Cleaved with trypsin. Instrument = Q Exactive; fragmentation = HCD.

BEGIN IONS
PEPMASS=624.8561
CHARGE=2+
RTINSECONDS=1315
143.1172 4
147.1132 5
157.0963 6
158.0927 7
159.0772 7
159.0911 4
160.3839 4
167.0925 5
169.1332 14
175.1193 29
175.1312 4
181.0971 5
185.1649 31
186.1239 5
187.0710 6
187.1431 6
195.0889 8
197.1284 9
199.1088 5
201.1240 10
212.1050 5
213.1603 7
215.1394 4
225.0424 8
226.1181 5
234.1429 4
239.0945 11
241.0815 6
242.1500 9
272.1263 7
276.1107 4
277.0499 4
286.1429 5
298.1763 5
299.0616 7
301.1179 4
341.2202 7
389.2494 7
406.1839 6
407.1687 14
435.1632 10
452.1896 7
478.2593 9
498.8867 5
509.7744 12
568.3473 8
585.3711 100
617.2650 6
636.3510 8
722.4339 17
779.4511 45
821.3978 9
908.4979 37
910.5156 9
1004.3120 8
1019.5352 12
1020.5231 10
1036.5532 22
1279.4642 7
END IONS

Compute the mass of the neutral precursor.
Neutral mass = 2 × (m/z − 1.00728) = 1247.698 Da.

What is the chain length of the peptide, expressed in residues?
Peptide length = 11 residues.

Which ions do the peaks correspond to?
158.09 (y1-17), 159.08 (int(EG-28)), 167.09 (int(GH-28)), 169.13 (int(PV-28)), 175.12 (y1), 185.16 (a2), 187.07 (int(EG)), 187.14 (int(TL-28)), 195.09 (int(GH)), 197.13 (int(PV)), 201.12 (int(VT)), 213.16 (b2), 215.14 (int(TL)), 242.15 (int(LQ)), 298.18 (int(PVT)), 341.22 (b3), 389.25 (y3), 452.19 (int(QEGH)), 509.77 (y9-18^2), 568.35 (y5-17), 585.37 (y5), 722.43 (y6), 779.45 (y7), 908.50 (y8), 1019.54 (y9-17), 1036.55 (y9)

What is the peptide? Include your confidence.
1) VLQEGHPVTLR: 99%

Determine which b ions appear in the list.
b2 and b3.

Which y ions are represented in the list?
y1, y3, y5, y6, y7, y8 and y9.